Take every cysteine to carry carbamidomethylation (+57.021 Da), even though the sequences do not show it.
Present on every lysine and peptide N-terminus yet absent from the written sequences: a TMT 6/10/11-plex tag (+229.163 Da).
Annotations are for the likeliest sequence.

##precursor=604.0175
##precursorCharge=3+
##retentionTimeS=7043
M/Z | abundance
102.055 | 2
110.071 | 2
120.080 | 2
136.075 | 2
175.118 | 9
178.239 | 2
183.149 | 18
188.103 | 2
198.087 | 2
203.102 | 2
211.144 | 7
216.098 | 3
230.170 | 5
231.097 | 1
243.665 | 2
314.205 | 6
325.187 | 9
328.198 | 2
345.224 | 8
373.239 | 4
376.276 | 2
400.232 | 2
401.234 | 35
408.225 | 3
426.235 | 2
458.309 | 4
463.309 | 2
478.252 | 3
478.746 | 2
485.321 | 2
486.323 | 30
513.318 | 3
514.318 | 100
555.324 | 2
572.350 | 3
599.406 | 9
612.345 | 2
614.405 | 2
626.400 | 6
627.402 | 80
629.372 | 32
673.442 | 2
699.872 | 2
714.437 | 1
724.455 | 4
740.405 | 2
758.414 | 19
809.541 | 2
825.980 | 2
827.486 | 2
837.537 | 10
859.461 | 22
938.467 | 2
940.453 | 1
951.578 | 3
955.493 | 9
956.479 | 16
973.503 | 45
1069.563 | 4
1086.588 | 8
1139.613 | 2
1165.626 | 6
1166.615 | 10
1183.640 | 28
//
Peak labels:
imm. E	102.06
y1	175.12
internal LP-CO	183.15
internal NT-CO	188.10
internal NT-H2O	198.09
internal TE-CO	203.10
internal LP	211.14
internal NT	216.10
tag ion	230.17
internal TE	231.10
internal PIN	325.19
y3-NH3	328.20
y3	345.22
a2	373.24
b2	401.23
internal PINT	426.24
y4	458.31
y9-H2O^2	478.25
y9-NH3^2	478.75
a3	486.32
b3	514.32
y5-NH3	555.32
y5	572.35
a4	599.41
y6-NH3	612.35
b4	627.40
y6	629.37
b5	724.46
y7-H2O	740.41
y7	758.41
a6	809.54
b6	837.54
y8	859.46
b7	951.58
y9-H2O	955.49
y9-NH3	956.48
y9	973.50
y10-NH3	1069.56
y10	1086.59
y11-H2O	1165.63
y11-NH3	1166.62
y11	1183.64
Leading candidate: GNILPINTEGNIGIR
Conf.: 99%
Modifications: only the fixed ones
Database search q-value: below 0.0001
Taxon: Felis catus
Observed mass: 1809.031 Da
Order not fixed by the main ion series: G1-N2, G13-I14

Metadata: Derived from Felis catus. The enzyme used for digestion was trypsin. The peptides were measured on Orbitrap Fusion Lumos.